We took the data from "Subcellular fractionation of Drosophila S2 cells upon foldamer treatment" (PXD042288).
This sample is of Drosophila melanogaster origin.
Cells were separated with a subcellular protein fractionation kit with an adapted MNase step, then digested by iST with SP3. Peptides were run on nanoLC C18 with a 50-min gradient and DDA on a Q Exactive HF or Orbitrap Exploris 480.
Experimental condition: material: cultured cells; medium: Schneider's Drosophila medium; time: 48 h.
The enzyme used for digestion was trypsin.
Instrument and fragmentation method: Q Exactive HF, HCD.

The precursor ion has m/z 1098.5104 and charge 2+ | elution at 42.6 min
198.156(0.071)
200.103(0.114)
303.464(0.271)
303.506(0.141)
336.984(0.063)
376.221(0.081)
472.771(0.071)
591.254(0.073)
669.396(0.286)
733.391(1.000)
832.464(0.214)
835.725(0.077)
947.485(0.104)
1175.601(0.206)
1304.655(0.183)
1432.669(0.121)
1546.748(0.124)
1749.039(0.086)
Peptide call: AQEGTYNQEEVDVPLM[Oxidation]TQK
Conf.: highly likely, 90%
Theoretical neutral mass: 2195.0052 Da | Matched intensity: 70% | Backbone bonds with an ion: 8 of 18 | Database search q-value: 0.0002 | Source protein: Guanine nucleotide exchange factor MSS4 homolog (strat, Q9VLP3) | Order taken from the database: A1-Q2, E3-Y6, N7-Q8, E10-V11, P14-M16, T17-K19
Peak annotations: 200.103 b2, 376.221 y3, 669.396 y6-CH4SO, 733.391 y6, 832.464 y7, 947.485 y8, 1175.601 y10, 1304.655 y11, 1546.748 y13